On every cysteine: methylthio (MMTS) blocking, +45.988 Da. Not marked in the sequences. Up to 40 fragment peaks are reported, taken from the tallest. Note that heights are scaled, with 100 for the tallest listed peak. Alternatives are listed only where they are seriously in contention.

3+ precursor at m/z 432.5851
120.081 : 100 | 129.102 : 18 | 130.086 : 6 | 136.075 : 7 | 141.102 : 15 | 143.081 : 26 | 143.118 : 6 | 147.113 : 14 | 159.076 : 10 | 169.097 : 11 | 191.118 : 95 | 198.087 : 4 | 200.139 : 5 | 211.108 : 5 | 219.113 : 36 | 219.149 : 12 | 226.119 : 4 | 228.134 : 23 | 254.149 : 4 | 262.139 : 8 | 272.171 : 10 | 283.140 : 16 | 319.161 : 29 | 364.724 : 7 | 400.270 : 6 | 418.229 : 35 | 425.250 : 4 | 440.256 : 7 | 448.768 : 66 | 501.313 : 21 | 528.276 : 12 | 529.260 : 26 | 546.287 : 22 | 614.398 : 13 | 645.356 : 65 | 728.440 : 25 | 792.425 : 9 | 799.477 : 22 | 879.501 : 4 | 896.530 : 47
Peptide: AASGLPANLTKPR (very high, 99%)
Modified residues: none
Molecular formula: C56H98N18O17
Theoretical neutral mass: 1294.7357 Da
Bonds covered: 8 of 12
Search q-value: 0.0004
Organism: Marchantia polymorpha
Annotation: 143.081: b(2), 272.171: y(2), 283.140: int PAN, 364.724: y(6)²⁺, 400.270: y(3), 440.256: y(8)-NH3²⁺, 448.768: y(8)²⁺, 501.313: y(4), 614.398: y(5), 728.440: y(6), 799.477: y(7), 879.501: y(8)-NH3, 896.530: y(8)

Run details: Sample species: Marchantia polymorpha. Proteins were cut into peptides with trypsin. Fragment spectra were generated by HCD and measured on Orbitrap Exploris 480.